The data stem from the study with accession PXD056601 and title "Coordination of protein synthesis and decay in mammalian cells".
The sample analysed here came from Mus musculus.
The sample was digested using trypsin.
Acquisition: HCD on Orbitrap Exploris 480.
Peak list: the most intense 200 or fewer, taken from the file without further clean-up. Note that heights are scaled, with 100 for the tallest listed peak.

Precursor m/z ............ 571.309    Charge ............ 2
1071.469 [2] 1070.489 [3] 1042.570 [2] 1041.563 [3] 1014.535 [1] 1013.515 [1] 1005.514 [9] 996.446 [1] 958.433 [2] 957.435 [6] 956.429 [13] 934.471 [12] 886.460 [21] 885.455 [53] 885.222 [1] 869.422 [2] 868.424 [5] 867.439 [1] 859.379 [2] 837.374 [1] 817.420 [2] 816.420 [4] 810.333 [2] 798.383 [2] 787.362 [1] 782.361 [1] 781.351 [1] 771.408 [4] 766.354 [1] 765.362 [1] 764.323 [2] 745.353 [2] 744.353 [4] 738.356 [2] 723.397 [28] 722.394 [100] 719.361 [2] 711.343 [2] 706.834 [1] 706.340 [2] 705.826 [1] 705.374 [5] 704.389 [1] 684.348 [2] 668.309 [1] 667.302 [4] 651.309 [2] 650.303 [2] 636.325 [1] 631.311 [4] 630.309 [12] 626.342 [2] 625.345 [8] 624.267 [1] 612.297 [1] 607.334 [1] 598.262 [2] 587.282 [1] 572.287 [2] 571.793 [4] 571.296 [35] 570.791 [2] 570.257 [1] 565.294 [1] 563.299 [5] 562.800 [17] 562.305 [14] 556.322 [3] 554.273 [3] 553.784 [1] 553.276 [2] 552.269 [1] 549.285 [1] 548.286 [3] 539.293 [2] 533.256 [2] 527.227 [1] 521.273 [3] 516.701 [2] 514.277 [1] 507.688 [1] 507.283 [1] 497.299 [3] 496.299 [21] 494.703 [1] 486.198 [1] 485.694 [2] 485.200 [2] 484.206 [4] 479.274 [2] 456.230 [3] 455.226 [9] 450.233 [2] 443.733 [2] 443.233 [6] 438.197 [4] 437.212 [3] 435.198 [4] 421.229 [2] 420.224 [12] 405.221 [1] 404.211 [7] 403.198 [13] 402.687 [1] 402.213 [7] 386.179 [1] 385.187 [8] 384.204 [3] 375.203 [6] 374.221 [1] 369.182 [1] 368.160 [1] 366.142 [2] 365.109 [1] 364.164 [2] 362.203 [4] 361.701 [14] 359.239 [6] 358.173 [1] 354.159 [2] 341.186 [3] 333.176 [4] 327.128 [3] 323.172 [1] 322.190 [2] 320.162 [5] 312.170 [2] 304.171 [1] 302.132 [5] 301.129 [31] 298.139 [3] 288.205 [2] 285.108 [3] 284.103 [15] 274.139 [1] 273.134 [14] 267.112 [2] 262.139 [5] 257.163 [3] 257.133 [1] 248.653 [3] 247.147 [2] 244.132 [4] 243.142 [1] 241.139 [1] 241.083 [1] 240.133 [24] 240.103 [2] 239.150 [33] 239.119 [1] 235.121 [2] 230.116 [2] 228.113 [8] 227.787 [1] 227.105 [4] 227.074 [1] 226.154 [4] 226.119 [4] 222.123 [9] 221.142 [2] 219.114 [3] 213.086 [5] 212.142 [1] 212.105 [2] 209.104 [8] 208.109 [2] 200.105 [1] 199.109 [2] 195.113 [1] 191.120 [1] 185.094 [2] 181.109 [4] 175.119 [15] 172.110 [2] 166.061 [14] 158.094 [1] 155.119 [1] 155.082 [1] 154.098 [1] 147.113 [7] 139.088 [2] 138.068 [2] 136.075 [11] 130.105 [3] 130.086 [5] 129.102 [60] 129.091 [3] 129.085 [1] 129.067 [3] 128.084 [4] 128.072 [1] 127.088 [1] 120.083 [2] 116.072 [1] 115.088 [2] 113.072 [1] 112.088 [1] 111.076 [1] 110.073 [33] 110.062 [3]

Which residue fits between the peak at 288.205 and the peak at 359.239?
The step is 71.034; alanine (A) has residue mass 71.037 and matches it.

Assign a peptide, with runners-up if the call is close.
1. QKYPEHAIR	very high

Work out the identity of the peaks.
110.07 H immonium, 111.08 H immonium M+1, 112.09 R-NH3 immonium, 136.08 Y immonium, 158.09 y1-NH3, 175.12 y1, 181.11 internal HA-CO, 209.10 internal HA, 239.15 b2-H2O, 240.13 b2-NH3, 241.14 b2-NH3 M+1, 248.65 y4^2, 257.16 b2, 288.21 y2, 304.17 y5-H2O^2, 322.19 internal HAI, 359.24 y3, 361.70 y6^2, 362.20 y6^2 M+1, 364.16 internal PEH, 402.21 b3-H2O, 403.20 b3-NH3, 420.22 b3, 421.23 b3 M+1, 435.20 internal PEHA, 443.23 y7^2, 443.73 y7^2 M+1, 479.27 y4-NH3, 496.30 y4, 497.30 y4 M+1, 507.28 y8^2, 527.23 internal YPEH, 548.29 internal PEHAI, 549.29 internal PEHAI M+1, 562.31 prec-H2O^2, 562.80 prec-NH3^2, 563.30 prec-NH3^2 M+1, 607.33 y5-H2O, 625.35 y5, 626.34 y5 M+1, 704.39 y6-H2O, 705.37 y6-NH3, 722.39 y6, 723.40 y6 M+1, 765.36 b6-H2O, 766.35 b6-NH3, 867.44 y7-H2O, 868.42 y7-NH3, 869.42 y7-NH3 M+1, 885.46 y7, 886.46 y7 M+1
Probably co-isolated: YHPDKNPDNPEAADK (3+, m/z 570.93): 147.11 y1, 262.14 y2, 301.13 b2, 333.18 y3, 404.21 y4, 533.26 y5, 630.31 y6, 744.35 y7, 859.38 y8, 956.43 y9